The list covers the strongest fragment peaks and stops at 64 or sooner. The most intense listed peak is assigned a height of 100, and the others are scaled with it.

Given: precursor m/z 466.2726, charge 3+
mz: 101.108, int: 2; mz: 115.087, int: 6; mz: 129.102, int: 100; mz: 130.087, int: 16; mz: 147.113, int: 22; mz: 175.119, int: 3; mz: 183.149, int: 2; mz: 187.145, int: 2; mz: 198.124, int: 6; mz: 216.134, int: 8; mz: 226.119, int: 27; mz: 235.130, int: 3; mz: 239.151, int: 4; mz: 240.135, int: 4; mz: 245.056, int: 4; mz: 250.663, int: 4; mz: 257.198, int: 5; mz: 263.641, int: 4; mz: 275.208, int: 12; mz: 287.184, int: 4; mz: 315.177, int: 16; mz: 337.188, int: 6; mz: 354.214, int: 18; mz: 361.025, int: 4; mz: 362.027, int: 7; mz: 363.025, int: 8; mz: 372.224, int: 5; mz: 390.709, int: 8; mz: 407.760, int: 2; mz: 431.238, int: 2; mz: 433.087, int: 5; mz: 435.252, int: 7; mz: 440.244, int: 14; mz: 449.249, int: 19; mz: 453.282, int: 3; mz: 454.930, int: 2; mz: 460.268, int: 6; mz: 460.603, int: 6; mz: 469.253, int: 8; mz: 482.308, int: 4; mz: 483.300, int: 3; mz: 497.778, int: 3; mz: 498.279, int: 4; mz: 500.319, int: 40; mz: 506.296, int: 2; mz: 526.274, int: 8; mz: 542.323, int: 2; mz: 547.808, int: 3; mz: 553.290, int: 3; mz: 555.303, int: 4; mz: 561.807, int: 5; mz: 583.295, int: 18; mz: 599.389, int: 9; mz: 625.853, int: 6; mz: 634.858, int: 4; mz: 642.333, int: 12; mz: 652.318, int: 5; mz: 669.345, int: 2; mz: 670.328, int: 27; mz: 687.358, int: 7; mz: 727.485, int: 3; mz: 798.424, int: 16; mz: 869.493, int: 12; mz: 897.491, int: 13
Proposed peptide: RSAPGGGSKVPQKK
Match probability: 99%
Modified residues: none; Chemical formula: C59H105N21O18; Mass error: +0.9 ppm; Matched intensity: 85%; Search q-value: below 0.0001; Protein match: Nucleophosmin (NPM1, P06748); Location: 142-155; Organism: Homo sapiens; Measured neutral mass: 1395.796 Da
Annotated peaks:
mz: 101.108, int: 2 = imm K; mz: 115.087, int: 6 = none; mz: 129.102, int: 100 = y1-H2O; mz: 130.087, int: 16 = y1-NH3; mz: 147.113, int: 22 = y1; mz: 175.119, int: 3 = none; mz: 183.149, int: 2 = none; mz: 187.145, int: 2 = none; mz: 198.124, int: 6 = int PQ-CO; mz: 216.134, int: 8 = int SK; mz: 226.119, int: 27 = int PQ; mz: 235.130, int: 3 = b5^2; mz: 239.151, int: 4 = none; mz: 240.135, int: 4 = none; mz: 245.056, int: 4 = none; mz: 250.663, int: 4 = y4^2; mz: 257.198, int: 5 = y2-H2O; mz: 263.641, int: 4 = b6^2; mz: 275.208, int: 12 = y2; mz: 287.184, int: 4 = a3; mz: 315.177, int: 16 = b3; mz: 337.188, int: 6 = none; mz: 354.214, int: 18 = int PQK; mz: 361.025, int: 4 = none; mz: 362.027, int: 7 = none; mz: 363.025, int: 8 = none; mz: 372.224, int: 5 = int GSKV; mz: 390.709, int: 8 = b9-H2O^2; mz: 407.760, int: 2 = y7^2; mz: 431.238, int: 2 = none; mz: 433.087, int: 5 = none; mz: 435.252, int: 7 = none; mz: 440.244, int: 14 = b10-H2O^2; mz: 449.249, int: 19 = b10^2; mz: 453.282, int: 3 = int KVPQ; mz: 454.930, int: 2 = none; mz: 460.268, int: 6 = precursor-H2O^3; mz: 460.603, int: 6 = precursor-NH3^3; mz: 469.253, int: 8 = b5; mz: 482.308, int: 4 = y4-H2O; mz: 483.300, int: 3 = none; mz: 497.778, int: 3 = b11^2; mz: 498.279, int: 4 = a6; mz: 500.319, int: 40 = y4; mz: 506.296, int: 2 = none; mz: 526.274, int: 8 = b6; mz: 542.323, int: 2 = none; mz: 547.808, int: 3 = none; mz: 553.290, int: 3 = b12-NH3^2; mz: 555.303, int: 4 = a7; mz: 561.807, int: 5 = b12^2; mz: 583.295, int: 18 = b7; mz: 599.389, int: 9 = y5; mz: 625.853, int: 6 = b13^2; mz: 634.858, int: 4 = none; mz: 642.333, int: 12 = a8; mz: 652.318, int: 5 = b8-H2O; mz: 669.345, int: 2 = none; mz: 670.328, int: 27 = b8; mz: 687.358, int: 7 = none; mz: 727.485, int: 3 = y6; mz: 798.424, int: 16 = b9; mz: 869.493, int: 12 = a10; mz: 897.491, int: 13 = b10

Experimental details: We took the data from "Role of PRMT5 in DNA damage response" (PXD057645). Sample source (organism): Homo sapiens. The study examines PRMT5, a symmetric arginine dimethyltransferase, and its interacting nuclear and mitochondrial proteins in human cells, and evaluates arginine methylation of these partners. Protein digestion was performed with trypsin. How were the spectra acquired? On Orbitrap Exploris 240, using HCD.